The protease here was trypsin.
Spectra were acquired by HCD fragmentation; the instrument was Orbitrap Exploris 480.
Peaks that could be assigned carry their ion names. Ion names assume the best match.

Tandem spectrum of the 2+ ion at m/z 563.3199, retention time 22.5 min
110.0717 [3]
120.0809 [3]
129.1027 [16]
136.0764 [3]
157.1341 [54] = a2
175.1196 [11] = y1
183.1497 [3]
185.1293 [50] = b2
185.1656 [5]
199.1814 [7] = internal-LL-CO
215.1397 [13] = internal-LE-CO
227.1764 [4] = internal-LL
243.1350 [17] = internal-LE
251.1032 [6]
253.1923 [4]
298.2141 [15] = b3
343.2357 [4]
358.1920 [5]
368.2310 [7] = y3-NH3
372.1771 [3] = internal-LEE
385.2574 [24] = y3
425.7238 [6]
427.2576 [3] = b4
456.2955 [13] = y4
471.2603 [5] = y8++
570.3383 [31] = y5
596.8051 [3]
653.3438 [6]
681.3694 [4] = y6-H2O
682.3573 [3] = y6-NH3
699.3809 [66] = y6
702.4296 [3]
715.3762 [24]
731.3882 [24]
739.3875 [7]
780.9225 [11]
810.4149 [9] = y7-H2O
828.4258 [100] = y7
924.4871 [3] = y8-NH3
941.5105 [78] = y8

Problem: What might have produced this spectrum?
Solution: ALLEENAPLR (99%)